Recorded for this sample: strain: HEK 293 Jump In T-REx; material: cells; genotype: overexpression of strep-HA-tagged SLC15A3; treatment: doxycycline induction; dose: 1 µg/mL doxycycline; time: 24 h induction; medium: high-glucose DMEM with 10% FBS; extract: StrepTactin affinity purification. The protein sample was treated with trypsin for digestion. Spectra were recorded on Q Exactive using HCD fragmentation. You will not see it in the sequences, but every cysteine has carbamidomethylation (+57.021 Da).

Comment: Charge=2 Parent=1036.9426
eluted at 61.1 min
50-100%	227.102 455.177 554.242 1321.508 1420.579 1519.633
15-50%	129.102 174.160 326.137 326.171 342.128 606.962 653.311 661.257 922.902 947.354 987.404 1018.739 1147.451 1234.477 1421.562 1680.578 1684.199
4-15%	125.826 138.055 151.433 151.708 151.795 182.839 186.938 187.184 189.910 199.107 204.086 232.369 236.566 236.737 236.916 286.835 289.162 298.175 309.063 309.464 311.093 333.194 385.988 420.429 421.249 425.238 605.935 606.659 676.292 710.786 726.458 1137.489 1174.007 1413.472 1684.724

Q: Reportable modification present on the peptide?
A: Yes, the peptide is modified: acetylation on the N-terminus.

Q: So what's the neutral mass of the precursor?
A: The m/z less the proton mass (1.00728), all multiplied by 2, is 2071.871 Da.

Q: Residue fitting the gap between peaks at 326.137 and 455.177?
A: Here the gap is 129.040, a match for glutamate (E) with its residue mass of 129.043.

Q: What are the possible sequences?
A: {"[+42.0106]-ADPEVVVSSCSSHEEENR": "confident"}

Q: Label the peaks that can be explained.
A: y(2) 289.162 | y(5) 676.292 | y(8) 987.404 | y(9) 1147.451 | y(10) 1234.477 | y(11) 1321.508 | y(11)(2+) 661.257 | y(12) 1420.579 | y(12)(2+) 710.786 | y(13) 1519.633 | y(16)(2+) 922.902 | b(3) 326.137 | b(4) 455.177 | b(5) 554.242 | b(6) 653.311 | internal-PE-28 199.107 | internal-PE 227.102 | internal-PEV 326.171 | internal-DPE 342.128 | internal-PEVV 425.238

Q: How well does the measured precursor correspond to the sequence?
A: Referenced to the computed m/z of 1036.9449, the error is -2.2 ppm.